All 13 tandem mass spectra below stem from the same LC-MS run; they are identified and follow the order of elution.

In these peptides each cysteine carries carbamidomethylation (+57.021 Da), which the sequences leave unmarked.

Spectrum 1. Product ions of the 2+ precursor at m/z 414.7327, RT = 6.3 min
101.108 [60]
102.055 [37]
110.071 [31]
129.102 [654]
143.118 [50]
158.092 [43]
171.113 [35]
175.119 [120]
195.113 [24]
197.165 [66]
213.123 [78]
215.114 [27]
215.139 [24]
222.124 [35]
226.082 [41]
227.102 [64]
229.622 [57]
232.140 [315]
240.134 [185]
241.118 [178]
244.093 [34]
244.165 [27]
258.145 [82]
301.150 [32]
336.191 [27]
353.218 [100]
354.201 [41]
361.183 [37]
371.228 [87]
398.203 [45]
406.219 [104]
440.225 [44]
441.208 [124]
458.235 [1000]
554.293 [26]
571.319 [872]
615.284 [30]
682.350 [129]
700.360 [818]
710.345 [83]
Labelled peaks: 175.119 -> y1 +R, 232.140 -> y2 +G, 361.183 -> y3 +E, 458.235 -> y4 +P, 229.622 -> y4++, 571.319 -> y5 +L, 700.360 -> y6 +E, 258.145 -> b2 +KE, 371.228 -> b3 +L, 158.092 -> y1-NH3, 215.114 -> y2-NH3, 440.225 -> y4-H2O, 441.208 -> y4-NH3, 554.293 -> y5-NH3, 682.350 -> y6-H2O, 240.134 -> b2-H2O, 241.118 -> b2-NH3, 353.218 -> b3-H2O, 354.201 -> b3-NH3, 101.108 -> a1, 406.219 -> p-NH3++, 227.102 -> internal-PE, 102.055 -> E immonium
Top candidate: KELPEGR [0.99]
Mods: none
Calculated monoisotopic mass: 827.4501 Da
Error: +0.9 ppm
Intensity explained: 78%

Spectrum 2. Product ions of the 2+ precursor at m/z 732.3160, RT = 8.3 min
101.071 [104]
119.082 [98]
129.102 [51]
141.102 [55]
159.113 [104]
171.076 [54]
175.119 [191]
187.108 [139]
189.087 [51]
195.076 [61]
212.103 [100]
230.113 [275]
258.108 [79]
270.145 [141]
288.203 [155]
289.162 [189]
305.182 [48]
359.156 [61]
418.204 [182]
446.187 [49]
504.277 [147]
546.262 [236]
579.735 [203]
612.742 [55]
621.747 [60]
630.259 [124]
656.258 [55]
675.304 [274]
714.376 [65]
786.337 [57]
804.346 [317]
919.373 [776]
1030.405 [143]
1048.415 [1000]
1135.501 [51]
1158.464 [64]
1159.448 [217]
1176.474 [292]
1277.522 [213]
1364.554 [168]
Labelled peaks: 175.119 -> y1 +R, 289.162 -> y2 +N, 418.204 -> y3 +E, 546.262 -> y4 +Q, 675.304 -> y5 +E, 804.346 -> y6 +E, 919.373 -> y7 +D, 1048.415 -> y8 +E, 1176.474 -> y9 +Q, 1277.522 -> y10 +T, 1364.554 -> y11 +S, 187.108 -> b2 +VS, 786.337 -> y6-H2O, 1030.405 -> y8-H2O, 1159.448 -> y9-NH3, 579.735 -> y9-H2O++, 630.259 -> y10-H2O++, 270.145 -> b3-H2O, 159.113 -> a2, 171.076 -> internal-ST-H2O, 189.087 -> internal-ST, 212.103 -> internal-TQ-H2O, 230.113 -> internal-TQ, 258.108 -> internal-QE, 359.156 -> internal-TQE, 446.187 -> internal-STQE, 101.071 -> Q immonium
Top candidate: VSTQEDEEQENR [0.99]
Mods: none
Calculated monoisotopic mass: 1462.6172 Da
Error: +0.2 ppm
Intensity explained: 86%

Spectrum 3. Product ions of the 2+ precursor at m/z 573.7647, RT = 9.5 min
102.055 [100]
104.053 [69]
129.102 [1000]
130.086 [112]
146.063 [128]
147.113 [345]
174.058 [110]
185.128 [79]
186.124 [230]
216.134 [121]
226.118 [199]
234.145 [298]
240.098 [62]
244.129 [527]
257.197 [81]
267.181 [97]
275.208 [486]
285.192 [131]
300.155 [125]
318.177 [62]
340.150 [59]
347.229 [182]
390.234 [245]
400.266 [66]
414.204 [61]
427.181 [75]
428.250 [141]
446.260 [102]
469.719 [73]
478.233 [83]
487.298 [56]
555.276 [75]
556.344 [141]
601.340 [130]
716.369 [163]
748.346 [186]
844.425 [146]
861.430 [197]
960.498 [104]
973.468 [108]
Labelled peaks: 147.113 -> y1 +K, 400.266 -> y3 +PR, 487.298 -> y4 +S, 601.340 -> y5 +N, 716.369 -> y6 +D, 844.425 -> y7 +Q, 973.468 -> y8 +E, 174.058 -> b1 +(+42.01)-M, 129.102 -> y1-H2O, 130.086 -> y1-NH3, 414.204 -> y7-NH3++, 478.233 -> y8-H2O++, 146.063 -> a1, 102.055 -> E immonium, 104.053 -> M immonium
Top candidate: (+42.01)-MEQDNSPRK [0.99]
Mods: acetylation on the N-terminus
Calculated monoisotopic mass: 1145.5135 Da
Error: +1.2 ppm
Intensity explained: 40%

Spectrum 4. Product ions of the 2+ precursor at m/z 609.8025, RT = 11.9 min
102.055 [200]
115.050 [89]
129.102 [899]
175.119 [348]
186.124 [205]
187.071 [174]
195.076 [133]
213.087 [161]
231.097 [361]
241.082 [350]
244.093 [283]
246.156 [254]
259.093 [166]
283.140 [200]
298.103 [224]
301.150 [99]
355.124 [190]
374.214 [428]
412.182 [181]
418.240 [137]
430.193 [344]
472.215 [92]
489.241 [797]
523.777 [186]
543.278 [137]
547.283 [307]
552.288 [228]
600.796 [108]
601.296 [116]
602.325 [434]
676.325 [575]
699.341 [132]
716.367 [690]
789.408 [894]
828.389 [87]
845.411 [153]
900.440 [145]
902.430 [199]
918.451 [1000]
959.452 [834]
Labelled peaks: 175.119 -> y1 +R, 246.156 -> y2 +A, 418.240 -> y4 +TA, 547.283 -> y5 +E, 676.325 -> y6 +E, 789.408 -> y7 +L, 918.451 -> y8 +E, 523.777 -> y9++ +K, 552.288 -> y10++ +G, 301.150 -> b3 +DGK, 430.193 -> b4 +E, 543.278 -> b5 +L, 900.440 -> y8-H2O, 283.140 -> b3-H2O, 412.182 -> b4-H2O, 600.796 -> p-H2O++, 186.124 -> internal-GK, 213.087 -> internal-ET-H2O, 231.097 -> internal-ET, 102.055 -> E immonium, 601.296 -> p-H2O++ iso1
Top candidate: DGKELEETAAR [0.99]
Mods: none
Calculated monoisotopic mass: 1217.5888 Da
Error: +1.4 ppm
Intensity explained: 49%
Apparently also in the isolation window: EEGGENLDQAR, charge 2, m/z 609.27; its peaks: 259.093 -> b2, 374.214 -> y3, 489.241 -> y4, 602.325 -> y5, 716.367 -> y6, 845.411 -> y7, 902.430 -> y8, 959.452 -> y9

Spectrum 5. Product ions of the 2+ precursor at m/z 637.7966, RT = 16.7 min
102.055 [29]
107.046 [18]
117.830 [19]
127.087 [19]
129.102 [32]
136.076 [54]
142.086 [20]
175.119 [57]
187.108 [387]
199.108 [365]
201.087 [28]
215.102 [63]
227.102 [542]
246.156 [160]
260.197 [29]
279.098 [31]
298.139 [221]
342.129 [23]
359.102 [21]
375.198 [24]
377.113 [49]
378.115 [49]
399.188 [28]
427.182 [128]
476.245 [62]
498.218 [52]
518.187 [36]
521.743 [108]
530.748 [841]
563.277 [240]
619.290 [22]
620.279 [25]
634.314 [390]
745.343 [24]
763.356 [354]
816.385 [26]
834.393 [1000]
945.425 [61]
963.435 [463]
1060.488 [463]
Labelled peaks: 175.119 -> y1 +R, 246.156 -> y2 +A, 375.198 -> y3 +E, 476.245 -> y4 +T, 563.277 -> y5 +S, 634.314 -> y6 +A, 763.356 -> y7 +E, 834.393 -> y8 +A, 963.435 -> y9 +E, 1060.488 -> y10 +P, 530.748 -> y10++, 215.102 -> b2 +DV, 745.343 -> y7-H2O, 816.385 -> y8-H2O, 945.425 -> y9-H2O, 521.743 -> y10-H2O++, 187.108 -> a2, 199.108 -> internal-PE-CO, 201.087 -> internal-EA, 227.102 -> internal-PE, 298.139 -> internal-PEA, 427.182 -> internal-PEAE, 498.218 -> internal-PEAEA, 102.055 -> E immonium
Top candidate: DVPEAEASTEAR [0.99]
Mods: none
Calculated monoisotopic mass: 1273.5786 Da
Error: +0.0 ppm
Intensity explained: 93%

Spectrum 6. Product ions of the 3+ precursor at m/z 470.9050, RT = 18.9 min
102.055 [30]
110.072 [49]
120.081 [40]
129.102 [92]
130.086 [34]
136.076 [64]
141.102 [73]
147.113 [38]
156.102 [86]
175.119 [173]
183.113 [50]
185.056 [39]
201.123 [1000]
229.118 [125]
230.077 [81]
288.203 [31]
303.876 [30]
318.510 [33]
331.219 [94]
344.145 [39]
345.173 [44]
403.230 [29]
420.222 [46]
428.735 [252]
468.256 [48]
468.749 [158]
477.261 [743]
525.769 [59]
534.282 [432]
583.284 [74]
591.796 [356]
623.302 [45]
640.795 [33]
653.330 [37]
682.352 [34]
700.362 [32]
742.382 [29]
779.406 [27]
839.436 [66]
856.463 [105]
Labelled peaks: 175.119 -> y1 +R, 331.219 -> y2 +R, 856.463 -> y7, 428.735 -> y7++, 477.261 -> y8++ +P, 534.282 -> y9++ +N, 591.796 -> y10++ +D, 229.118 -> b2 +DI, 344.145 -> b3 +D, 742.382 -> y6-NH3, 839.436 -> y7-NH3, 420.222 -> y7-NH3++, 468.256 -> y8-H2O++, 468.749 -> y8-NH3++, 525.769 -> y9-NH3++, 583.284 -> y10-NH3++, 201.123 -> a2, 230.077 -> internal-DN, 623.302 -> internal-PPAEVE, 682.352 -> internal-PAEVER, 102.055 -> E immonium
Top candidate: DIDNPPAEVERR [0.99]
Mods: none
Calculated monoisotopic mass: 1409.6899 Da
Error: +2.3 ppm
Intensity explained: 82%

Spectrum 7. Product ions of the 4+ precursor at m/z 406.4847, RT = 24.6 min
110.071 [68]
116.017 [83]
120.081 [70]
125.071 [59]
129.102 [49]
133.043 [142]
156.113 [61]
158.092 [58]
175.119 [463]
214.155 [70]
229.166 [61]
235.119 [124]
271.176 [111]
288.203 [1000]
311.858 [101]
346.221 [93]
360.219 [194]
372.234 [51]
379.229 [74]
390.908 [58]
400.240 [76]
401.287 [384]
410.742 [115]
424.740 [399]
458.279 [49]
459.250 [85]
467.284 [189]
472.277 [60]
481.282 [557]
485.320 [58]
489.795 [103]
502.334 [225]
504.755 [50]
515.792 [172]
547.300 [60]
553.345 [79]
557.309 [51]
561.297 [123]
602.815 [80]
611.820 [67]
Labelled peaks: 175.119 -> y1 +R, 288.203 -> y2 +I, 401.287 -> y3 +L, 502.334 -> y4 +T, 372.234 -> b3 +SRK, 485.320 -> b4 +L, 360.219 -> b6++ +PH, 424.740 -> b7++ +E, 481.282 -> b8++ +L, 561.297 -> b9++ +C, 611.820 -> b10++ +T, 158.092 -> y1-NH3, 271.176 -> y2-NH3, 472.277 -> b8-H2O++, 602.815 -> b10-H2O++, 235.119 -> internal-PH, 110.071 -> H immonium, 133.043 -> C(cam) immonium
Top candidate: SRKLPHELCTLIR [0.99]
Mods: only the fixed ones
Calculated monoisotopic mass: 1621.9086 Da
Error: +0.7 ppm
Intensity explained: 70%

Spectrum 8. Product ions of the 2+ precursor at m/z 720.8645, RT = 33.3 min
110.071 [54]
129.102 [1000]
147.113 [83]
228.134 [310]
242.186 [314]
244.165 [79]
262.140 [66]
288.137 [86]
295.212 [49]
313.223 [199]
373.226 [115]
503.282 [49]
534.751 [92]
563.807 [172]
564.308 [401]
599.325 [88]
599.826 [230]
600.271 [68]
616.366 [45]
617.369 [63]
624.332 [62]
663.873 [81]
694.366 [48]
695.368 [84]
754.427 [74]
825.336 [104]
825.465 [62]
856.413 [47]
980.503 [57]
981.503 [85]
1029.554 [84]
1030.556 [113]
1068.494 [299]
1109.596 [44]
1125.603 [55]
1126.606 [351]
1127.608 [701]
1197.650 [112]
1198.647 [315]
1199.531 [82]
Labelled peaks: 147.113 -> y1 +K, 244.165 -> y2 +P, 856.413 -> y7, 1068.494 -> y9 +PD, 534.751 -> y9++, 1199.531 -> y10 +M, 600.271 -> y10++, 242.186 -> b2 +LK, 373.226 -> b3 +M, 129.102 -> y1-H2O, 110.071 -> H immonium
Top candidate: LKMPDMHVNMPK [0.90]
Mods: none
Calculated monoisotopic mass: 1439.7087 Da
Error: +4.0 ppm
Intensity explained: 35%
Apparently also in the isolation window: IKAPGFAHLAGLDK, charge 2, m/z 719.41; its peaks: 262.140 -> y2, 313.223 -> b3, 503.282 -> y5, 616.366 -> y6, 1125.603 -> y11

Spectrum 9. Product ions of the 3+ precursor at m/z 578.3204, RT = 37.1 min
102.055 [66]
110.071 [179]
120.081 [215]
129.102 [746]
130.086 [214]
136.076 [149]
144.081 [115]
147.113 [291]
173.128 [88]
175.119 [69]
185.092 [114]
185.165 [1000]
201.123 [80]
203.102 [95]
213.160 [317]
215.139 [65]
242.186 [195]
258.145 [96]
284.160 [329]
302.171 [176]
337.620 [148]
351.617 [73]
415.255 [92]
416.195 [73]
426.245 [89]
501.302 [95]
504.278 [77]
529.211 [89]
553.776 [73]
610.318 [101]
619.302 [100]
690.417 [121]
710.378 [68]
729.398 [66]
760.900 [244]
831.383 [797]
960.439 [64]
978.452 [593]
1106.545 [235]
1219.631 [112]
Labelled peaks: 147.113 -> y1 +K, 504.278 -> y4 +QTQ, 619.302 -> y5 +D, 831.383 -> y7 +PD, 416.195 -> y7++, 978.452 -> y8 +F, 1106.545 -> y9 +K, 553.776 -> y9++, 1219.631 -> y10 +L, 610.318 -> y10++, 710.378 -> y12++ +TV, 760.900 -> y13++ +T, 213.160 -> b2 +VI, 415.255 -> b4 +TT, 129.102 -> y1-H2O, 130.086 -> y1-NH3, 258.145 -> y2-NH3, 960.439 -> y8-H2O, 185.165 -> a2, 173.128 -> internal-TV-CO, 185.092 -> internal-TT-H2O, 201.123 -> internal-TV, 203.102 -> internal-TT, 215.139 -> internal-IT, 242.186 -> internal-LK, 284.160 -> internal-TTV-H2O, 302.171 -> internal-TTV, 120.081 -> F immonium
Top candidate: VITTVLKFPDDQTQK [0.99]
Mods: none
Calculated monoisotopic mass: 1731.9407 Da
Error: -0.8 ppm
Intensity explained: 84%

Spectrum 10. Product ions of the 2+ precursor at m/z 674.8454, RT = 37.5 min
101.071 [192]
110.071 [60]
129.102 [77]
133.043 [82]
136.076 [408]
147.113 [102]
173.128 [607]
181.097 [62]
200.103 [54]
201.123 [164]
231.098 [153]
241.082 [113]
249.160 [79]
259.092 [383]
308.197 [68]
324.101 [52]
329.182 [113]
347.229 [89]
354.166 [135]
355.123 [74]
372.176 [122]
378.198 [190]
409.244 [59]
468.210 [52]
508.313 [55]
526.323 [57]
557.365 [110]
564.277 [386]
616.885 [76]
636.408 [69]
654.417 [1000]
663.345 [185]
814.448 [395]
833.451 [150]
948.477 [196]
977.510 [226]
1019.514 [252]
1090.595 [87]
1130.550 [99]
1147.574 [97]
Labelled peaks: 147.113 -> y1 +K, 347.229 -> y3 +TV, 557.365 -> y5 +PI, 654.417 -> y6 +P, 814.448 -> y7 +C, 977.510 -> y8 +Y, 1090.595 -> y9 +L, 259.092 -> b2 +EE, 372.176 -> b3 +L, 129.102 -> y1-H2O, 636.408 -> y6-H2O, 241.082 -> b2-H2O, 354.166 -> b3-H2O, 231.098 -> a2, 173.128 -> internal-TV-CO, 201.123 -> internal-TV, 308.197 -> internal-PPI, 324.101 -> internal-YC, 409.244 -> internal-PPIT, 508.313 -> internal-PPITV, 133.043 -> C(cam) immonium, 136.076 -> Y immonium
Top candidate: EELYCPPITVK [0.99]
Mods: only the fixed ones
Calculated monoisotopic mass: 1347.6744 Da
Error: +1.3 ppm
Intensity explained: 66%

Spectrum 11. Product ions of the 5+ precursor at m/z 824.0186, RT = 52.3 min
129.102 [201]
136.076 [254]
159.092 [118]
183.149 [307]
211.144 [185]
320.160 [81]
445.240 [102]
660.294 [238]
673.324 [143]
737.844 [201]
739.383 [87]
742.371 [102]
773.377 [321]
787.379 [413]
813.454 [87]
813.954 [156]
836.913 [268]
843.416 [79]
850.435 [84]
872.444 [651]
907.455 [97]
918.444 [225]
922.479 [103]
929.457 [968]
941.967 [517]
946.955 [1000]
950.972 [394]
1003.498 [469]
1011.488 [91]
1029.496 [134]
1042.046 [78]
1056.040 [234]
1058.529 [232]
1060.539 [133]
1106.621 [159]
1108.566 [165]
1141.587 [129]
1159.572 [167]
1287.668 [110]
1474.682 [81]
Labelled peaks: 929.457 -> y8, 673.324 -> y11++ +CQK, 1474.682 -> y12 +E, 737.844 -> y12++, 787.379 -> y13++ +V, 836.913 -> y14++ +V, 918.444 -> y15++ +Y, 946.955 -> y16++ +G, 1003.498 -> y17++ +L, 1108.566 -> y19++ +PI, 739.383 -> y19+++, 660.294 -> b6, 773.377 -> b7 +L, 872.444 -> b8 +V, 1058.529 -> b9 +W, 1159.572 -> b10 +T, 1287.668 -> b11 +K, 850.435 -> b15++, 907.455 -> b17++ +GG, 950.972 -> b18++ +S, 1056.040 -> b20++ +PI, 941.967 -> b18-H2O++, 183.149 -> internal-PL-CO, 211.144 -> internal-PL, 320.160 -> internal-GYV, 136.076 -> Y immonium, 159.092 -> W immonium
Top candidate: SRETADLVWTKPLSDGGSPILGYVVECQKPGTAQWNR [0.90]
Mods: only the fixed ones
Calculated monoisotopic mass: 4115.0535 Da
Error: +0.8 ppm
Intensity explained: 84%

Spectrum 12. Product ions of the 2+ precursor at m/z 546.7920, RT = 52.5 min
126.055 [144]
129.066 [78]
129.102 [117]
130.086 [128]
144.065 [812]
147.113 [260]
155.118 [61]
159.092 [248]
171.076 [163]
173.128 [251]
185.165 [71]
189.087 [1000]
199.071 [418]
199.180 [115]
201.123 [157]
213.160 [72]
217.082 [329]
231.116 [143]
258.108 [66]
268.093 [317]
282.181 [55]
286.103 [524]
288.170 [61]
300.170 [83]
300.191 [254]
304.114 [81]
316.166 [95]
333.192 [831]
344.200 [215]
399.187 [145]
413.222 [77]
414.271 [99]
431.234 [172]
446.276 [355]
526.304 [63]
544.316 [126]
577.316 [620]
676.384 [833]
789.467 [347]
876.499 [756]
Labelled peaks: 147.113 -> y1 +K, 333.192 -> y2 +W, 446.276 -> y3 +L, 577.316 -> y4 +M, 676.384 -> y5 +V, 789.467 -> y6 +L, 876.499 -> y7 +S, 217.082 -> b2 +DT, 304.114 -> b3 +S, 129.102 -> y1-H2O, 130.086 -> y1-NH3, 316.166 -> y2-NH3, 199.071 -> b2-H2O, 286.103 -> b3-H2O, 399.187 -> b4-H2O, 189.087 -> a2, 173.128 -> internal-SL-CO, 185.165 -> internal-LV-CO, 201.123 -> internal-SL, 213.160 -> internal-LV, 231.116 -> internal-VM, 282.181 -> internal-SLV-H2O, 300.170 -> internal-LW, 300.191 -> internal-SLV, 344.200 -> internal-LVM, 431.234 -> internal-SLVM, 159.092 -> W immonium
Top candidate: DTSLVMLWK [0.99]
Mods: none
Calculated monoisotopic mass: 1091.5685 Da
Error: +0.9 ppm
Intensity explained: 80%

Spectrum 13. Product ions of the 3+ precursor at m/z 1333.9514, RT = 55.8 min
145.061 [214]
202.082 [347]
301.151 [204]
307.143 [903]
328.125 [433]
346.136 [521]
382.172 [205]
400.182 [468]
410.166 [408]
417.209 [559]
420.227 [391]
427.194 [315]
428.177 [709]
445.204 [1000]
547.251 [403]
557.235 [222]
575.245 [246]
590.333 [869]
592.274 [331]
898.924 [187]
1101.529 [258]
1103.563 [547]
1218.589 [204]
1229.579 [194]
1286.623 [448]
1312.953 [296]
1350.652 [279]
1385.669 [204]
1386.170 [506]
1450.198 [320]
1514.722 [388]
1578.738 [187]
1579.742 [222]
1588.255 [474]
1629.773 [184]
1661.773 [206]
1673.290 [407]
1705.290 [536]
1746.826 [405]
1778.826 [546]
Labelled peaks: 307.143 -> y2 +CK, 420.227 -> y3 +I, 590.333 -> y5 +GI, 1103.563 -> y9, 1218.589 -> y10 +D, 1578.738 -> y13 +SCI, 898.924 -> y15++ +AF, 1229.579 -> y20++, 1385.669 -> y23++ +AQI, 145.061 -> b2 +GS, 346.136 -> b4 +SN, 445.204 -> b5 +V, 592.274 -> b6 +F, 1778.826 -> y15-H2O, 328.125 -> b4-H2O, 427.194 -> b5-H2O, 428.177 -> b5-NH3, 575.245 -> b6-NH3, 417.209 -> a5, 202.082 -> internal-SN, 301.151 -> internal-SNV, 1386.170 -> y23++ iso1, 1579.742 -> y13 iso1
Top candidate: GSSNVFSM(+15.99)FEQAQIQEFKEAFSCIDQNRDGIICK [0.90]
Mods: oxidation on M8
Calculated monoisotopic mass: 3998.8237 Da
Error: +2.2 ppm
Intensity explained: 62%

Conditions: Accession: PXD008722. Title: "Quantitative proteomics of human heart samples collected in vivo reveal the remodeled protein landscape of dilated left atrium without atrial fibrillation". The sample was obtained from Homo sapiens. Sample details: material: right atrium biopsy; clinical group: mitral valve regurgitation; fraction: 5. Proteolytic enzyme: trypsin. The spectra come from Q Exactive, and fragmentation was by HCD.